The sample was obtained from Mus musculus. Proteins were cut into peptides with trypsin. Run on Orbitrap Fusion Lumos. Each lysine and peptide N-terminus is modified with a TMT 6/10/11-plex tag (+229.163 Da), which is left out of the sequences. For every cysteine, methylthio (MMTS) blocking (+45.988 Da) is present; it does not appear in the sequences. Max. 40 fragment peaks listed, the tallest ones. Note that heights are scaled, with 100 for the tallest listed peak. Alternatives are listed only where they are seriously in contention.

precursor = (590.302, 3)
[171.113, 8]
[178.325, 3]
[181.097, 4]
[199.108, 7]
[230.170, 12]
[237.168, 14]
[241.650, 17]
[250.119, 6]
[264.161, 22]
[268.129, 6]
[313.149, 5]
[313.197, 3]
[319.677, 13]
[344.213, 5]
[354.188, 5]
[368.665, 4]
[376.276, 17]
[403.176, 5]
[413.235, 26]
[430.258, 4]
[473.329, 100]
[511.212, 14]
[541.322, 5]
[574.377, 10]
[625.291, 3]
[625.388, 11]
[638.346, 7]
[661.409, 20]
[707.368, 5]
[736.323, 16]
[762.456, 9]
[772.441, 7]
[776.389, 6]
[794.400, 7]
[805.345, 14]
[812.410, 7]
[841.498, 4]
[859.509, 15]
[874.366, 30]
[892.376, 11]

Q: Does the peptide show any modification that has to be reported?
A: Yes, as follows: phosphorylation on S2.

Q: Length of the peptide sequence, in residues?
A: It contains 12 residues.

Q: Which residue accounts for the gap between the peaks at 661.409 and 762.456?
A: The two peaks differ by 101.047; this matches threonine (T), residue mass 101.048.

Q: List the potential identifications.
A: NS(+79.97)PQSSPTSTPK, 99%

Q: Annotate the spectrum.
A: 473.329 is y2, 413.235 is b2-98, 661.409 is y4, 376.276 is y1, 736.323 is b4, 859.509 is y6, 237.168 is y2^2, 511.212 is b2, 805.345 is b5-18, 230.170 is intact tag, 892.376 is b6-18, 574.377 is y3, 762.456 is y5, 171.113 is int PT-28, 199.108 is int PT, 812.410 is b6-98, 638.346 is b4-98, 344.213 is b1, 313.149 is int PQS, 430.258 is y6^2, 181.097 is int PT-18, 841.498 is y6-18

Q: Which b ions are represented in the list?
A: b1, b2 and b4.

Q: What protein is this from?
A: Influenza virus NS1A-binding protein homolog (Ivns1abp, Q920Q8), residues 321 to 332.

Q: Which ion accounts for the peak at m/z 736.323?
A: The peak at m/z 736.323 comes from b4, that is, the first 4 residues (NSPQ), charge 1+.

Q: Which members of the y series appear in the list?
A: y1, y2, y3, y4, y5 and y6.